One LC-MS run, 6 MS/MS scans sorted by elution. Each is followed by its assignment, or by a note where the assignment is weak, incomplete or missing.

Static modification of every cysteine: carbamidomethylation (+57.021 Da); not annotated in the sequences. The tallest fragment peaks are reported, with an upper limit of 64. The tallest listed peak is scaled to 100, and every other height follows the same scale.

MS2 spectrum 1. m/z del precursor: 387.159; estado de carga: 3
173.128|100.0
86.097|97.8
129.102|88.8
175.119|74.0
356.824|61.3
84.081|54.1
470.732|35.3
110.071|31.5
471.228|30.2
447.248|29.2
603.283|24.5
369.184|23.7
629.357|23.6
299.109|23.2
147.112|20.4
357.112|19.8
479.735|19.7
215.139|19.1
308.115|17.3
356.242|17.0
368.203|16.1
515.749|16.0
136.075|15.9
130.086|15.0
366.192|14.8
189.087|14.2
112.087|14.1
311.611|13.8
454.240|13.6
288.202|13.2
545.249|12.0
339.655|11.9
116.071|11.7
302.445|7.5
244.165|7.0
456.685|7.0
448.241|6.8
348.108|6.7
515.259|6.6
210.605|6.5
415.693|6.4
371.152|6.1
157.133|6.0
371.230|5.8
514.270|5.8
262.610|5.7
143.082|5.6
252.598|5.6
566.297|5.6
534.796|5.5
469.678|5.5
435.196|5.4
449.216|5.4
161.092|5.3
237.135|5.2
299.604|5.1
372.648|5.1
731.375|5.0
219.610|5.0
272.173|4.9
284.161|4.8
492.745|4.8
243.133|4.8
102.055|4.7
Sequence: unassigned

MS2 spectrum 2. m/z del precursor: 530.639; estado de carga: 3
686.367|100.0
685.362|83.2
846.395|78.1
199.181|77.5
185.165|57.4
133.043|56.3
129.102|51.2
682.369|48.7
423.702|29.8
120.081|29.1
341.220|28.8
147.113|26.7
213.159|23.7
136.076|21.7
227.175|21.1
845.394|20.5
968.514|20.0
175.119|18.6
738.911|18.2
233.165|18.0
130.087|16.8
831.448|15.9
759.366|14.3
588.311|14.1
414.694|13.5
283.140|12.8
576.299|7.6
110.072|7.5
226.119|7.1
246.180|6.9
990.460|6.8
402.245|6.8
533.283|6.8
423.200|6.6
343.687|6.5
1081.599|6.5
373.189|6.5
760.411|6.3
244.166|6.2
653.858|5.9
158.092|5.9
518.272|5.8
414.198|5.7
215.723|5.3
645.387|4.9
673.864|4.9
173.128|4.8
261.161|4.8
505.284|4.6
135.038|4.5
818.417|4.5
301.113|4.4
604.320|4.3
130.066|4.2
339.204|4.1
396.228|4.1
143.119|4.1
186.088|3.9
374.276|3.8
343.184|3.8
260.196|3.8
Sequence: ILGPQLHADVGDKVK [0.99]
Chemical formula: C71H120N20O21
Calculated mass: 1588.8937 Da
Residues the ladder does not order: P4-Q5, V10-D12
Assigned peaks: 110.072 immonium H, 129.102 y1-H2O+, 130.087 y1-NH3+, 147.113 y1+, 199.181 a2+, 227.175 b2+, 246.180 y2+, 283.140 int GPQ, 339.204 int PQL, 374.276 y3+, 423.200 int HADV, 645.387 y6+, 653.858 y12++, 673.864 y13-NH3++, 682.369 y13++, 738.911 y14++, 760.411 y7+, 831.448 y8+, 968.514 y9+, 1081.599 y10+

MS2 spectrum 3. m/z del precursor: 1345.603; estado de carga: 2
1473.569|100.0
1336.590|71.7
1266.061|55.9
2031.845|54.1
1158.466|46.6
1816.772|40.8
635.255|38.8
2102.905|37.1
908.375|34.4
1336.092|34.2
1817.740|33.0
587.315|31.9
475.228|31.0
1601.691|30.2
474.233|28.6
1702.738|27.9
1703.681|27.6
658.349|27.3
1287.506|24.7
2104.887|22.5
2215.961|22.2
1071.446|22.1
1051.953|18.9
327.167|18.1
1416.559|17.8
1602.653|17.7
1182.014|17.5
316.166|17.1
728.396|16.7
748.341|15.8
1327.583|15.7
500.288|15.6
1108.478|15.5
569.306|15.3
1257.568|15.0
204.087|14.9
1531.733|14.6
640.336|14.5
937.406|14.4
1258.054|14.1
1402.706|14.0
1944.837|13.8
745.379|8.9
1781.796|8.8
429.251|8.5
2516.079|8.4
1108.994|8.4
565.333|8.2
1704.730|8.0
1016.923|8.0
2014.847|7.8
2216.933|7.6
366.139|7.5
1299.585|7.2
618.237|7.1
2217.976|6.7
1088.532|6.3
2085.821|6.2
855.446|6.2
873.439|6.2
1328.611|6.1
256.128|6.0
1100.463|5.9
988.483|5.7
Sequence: ASPAFLASQNTKGEESYCICGNER with an M+1 precursor [0.99]
Chemical formula: C111H173N33O41S2
Calculated mass: 2688.1908 Da
Residues the ladder does not order: A1-S2, G21-E23
Assigned peaks: 256.128 b3+, 316.166 int PAF, 327.167 b4+, 429.251 int PAFL, 474.233 b5+, 475.228 y4+, 500.288 int PAFLA, 569.306 b6-H2O+, 587.315 b6+, 618.237 y5-NH3+, 635.255 y5+, 640.336 b7-H2O+, 658.349 b7+, 745.379 b8+, 748.341 y6+, 855.446 b9-H2O+, 873.439 b9+, 908.375 y7+, 1051.953 y18++, 1071.446 y8+, 1088.532 b11+, 1108.478 y19++, 1158.466 y9+, 1182.014 y20++, 1257.568 y22-NH3++, 1258.054 b23++, 1266.061 y22++, 1287.506 y10+, 1336.092 precursor-H2O++, 1336.590 precursor-NH3++, 1402.706 b14+, 1416.559 y11+, 1473.569 y12+, 1531.733 b15+, 1601.691 y13+, 1702.738 y14+, 1816.772 y15+, 1944.837 y16+, 2014.847 y17-NH3+, 2031.845 y17+, 2085.821 y18-NH3+, 2102.905 y18+, 2215.961 y19+

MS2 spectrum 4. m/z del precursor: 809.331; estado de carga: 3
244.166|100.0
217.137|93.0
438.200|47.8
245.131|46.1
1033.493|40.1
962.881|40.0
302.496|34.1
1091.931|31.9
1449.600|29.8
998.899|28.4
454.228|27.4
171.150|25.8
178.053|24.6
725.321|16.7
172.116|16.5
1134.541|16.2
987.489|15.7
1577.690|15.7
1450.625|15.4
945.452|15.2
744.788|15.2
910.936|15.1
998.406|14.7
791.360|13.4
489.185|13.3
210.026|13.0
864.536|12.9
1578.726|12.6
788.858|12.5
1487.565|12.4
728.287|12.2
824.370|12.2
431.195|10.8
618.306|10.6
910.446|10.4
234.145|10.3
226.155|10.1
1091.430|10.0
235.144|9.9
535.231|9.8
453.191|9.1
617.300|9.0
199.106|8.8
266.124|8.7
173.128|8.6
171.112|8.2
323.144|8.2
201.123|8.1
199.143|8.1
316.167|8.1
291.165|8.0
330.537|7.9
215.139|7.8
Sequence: MLADAPPQDPSCCSGALYYGSK and a calcium ion in place of two protons (+37.947 Da), position not fixed by the fragments [0.40] or something else [0.60]
Assigned peaks: 217.137 a2+, 234.145 y2+, 245.131 b2+, 291.165 y3+, 316.167 b3+, 431.195 b4+, 454.228 y4+, 617.300 y5+, 725.321 y13++, 945.452 y9+, 962.881 y17++, 998.406 y18++, 998.899 y18++ isotope, 1091.430 y20++, 1449.600 y13+

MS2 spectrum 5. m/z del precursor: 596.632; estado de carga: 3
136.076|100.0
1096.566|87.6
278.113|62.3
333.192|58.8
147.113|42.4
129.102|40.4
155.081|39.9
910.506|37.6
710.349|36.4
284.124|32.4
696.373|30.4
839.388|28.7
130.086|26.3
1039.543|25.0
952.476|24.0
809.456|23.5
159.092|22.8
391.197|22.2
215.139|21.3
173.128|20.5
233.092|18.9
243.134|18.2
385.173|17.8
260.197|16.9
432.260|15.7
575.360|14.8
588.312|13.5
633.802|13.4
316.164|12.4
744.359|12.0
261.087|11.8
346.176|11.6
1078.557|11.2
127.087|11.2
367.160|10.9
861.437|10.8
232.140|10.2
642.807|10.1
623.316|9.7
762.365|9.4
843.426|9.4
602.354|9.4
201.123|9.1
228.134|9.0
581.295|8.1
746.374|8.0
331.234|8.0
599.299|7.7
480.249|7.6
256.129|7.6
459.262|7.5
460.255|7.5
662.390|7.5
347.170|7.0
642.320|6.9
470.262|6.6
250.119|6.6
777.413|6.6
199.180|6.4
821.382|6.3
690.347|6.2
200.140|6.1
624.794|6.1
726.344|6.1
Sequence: YNILPEKEDSPFALK with an aluminium ion in place of three protons (+23.958 Da) (unlocalised) [0.90]
Assigned peaks: 129.102 y1-H2O+, 130.086 y1-NH3+, 136.076 immonium Y, 147.113 y1+, 250.119 a2+, 260.197 y2+, 261.087 b2-NH3+, 278.113 b2+, 316.164 int PFA, 331.234 y3+, 391.197 b3+, 575.360 y5+, 633.802 y11-H2O++, 642.807 y11++, 662.390 y6+, 690.347 y12-H2O++, 777.413 y7+

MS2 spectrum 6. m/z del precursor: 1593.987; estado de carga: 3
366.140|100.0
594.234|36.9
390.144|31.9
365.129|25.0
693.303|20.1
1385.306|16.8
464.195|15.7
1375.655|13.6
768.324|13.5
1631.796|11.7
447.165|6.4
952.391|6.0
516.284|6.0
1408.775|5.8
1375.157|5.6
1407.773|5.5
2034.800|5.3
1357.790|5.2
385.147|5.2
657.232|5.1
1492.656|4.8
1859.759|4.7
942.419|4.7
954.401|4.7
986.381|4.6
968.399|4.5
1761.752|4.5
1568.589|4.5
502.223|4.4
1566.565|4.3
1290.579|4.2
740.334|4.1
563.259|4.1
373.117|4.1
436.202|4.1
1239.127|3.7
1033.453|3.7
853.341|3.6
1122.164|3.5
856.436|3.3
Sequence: DTWVELWPEAEECQDEENQKQCEDLAN[Deamidated]FTENM[Oxidation]VVFGCPN with an M+2 precursor [0.15] or DTWVELWPEAEECQDEENQKQCEDLANFTEN[Deamidated]M[Oxidation]VVFGCPN with an M+2 precursor [0.15] or DTWVELWPEAEECQDEEN[Deamidated]QKQCEDLANFTENM[Oxidation]VVFGCPN with an M+2 precursor [0.15] or DTWVELWPEAEECQDEENQKQCEDLANFTENM[Oxidation]VVFGCPN with an M+3 precursor [0.05] or something else [0.50]
The extra dalton could be deamidation or an isotope peak.
Assigned peaks under the best match: 365.129 int FGC, 373.117 y3-NH3+, 385.147 b3-H2O+, 390.144 y3+, 447.165 y4+, 464.195 int VFGC, 594.234 y5+, 693.303 y6+

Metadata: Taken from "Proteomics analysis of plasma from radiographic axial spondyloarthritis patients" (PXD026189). The sample was taken from Homo sapiens. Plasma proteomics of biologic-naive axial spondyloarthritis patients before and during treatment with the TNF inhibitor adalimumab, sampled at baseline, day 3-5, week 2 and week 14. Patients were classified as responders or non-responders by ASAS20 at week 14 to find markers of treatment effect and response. Plasma depleted of six abundant proteins (Hu6 affinity cartridge), short SDS-PAGE migration, single band excised, trypsin digestion, label-free LC-MS/MS on Q Exactive HF. Sample conditions: material: depleted plasma; time: baseline; treatment: none (pre-treatment); clinical group: axial spondyloarthritis, responder. The proteins were cleaved with trypsin. The spectra were recorded on Q Exactive HF.